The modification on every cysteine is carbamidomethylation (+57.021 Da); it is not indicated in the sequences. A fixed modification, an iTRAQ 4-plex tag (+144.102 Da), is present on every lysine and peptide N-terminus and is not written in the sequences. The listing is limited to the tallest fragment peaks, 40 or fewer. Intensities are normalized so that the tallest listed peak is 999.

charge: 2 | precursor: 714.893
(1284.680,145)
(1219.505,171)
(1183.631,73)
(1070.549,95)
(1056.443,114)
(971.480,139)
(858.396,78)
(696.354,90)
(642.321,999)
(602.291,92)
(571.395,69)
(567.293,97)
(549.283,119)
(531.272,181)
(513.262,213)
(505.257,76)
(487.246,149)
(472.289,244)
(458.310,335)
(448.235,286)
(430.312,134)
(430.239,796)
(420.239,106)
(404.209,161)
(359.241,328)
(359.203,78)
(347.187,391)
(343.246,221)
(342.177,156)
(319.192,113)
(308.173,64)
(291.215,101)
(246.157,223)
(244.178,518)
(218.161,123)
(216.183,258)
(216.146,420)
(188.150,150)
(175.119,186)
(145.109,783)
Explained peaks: 175.119 -> y1, 359.203 -> y3, 430.239 -> y4, 642.321 -> y6, 858.396 -> y8, 971.480 -> y9, 1070.549 -> y10, 1183.631 -> y11, 246.157 -> b1, 359.241 -> b2, 458.310 -> b3, 571.395 -> b4, 342.177 -> y3-NH3, 218.161 -> a1, 430.312 -> a3, 145.109 -> intact tag
Peptide candidates:
1. TLVLTDPDAPSR: 99%
Formula: C59[13C]3H105N16[15N]O21
Theoretical neutral mass: 1427.7742 Da
Backbone bonds with an ion: 8 of 11
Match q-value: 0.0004
Protein: Phosphatidylethanolamine-binding protein 1 (Pebp1, P70296)
Protein positions: 65-76
Organism: Mus musculus
Measured neutral mass: 1427.771 Da
Cleavage: one end was not made by the enzyme

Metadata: Sample organism: Mus musculus. The sample: material: sperm; itraq mix: Cmtm4 knockout and wild type. The digestion used trypsin. Instrument for these spectra: Q Exactive.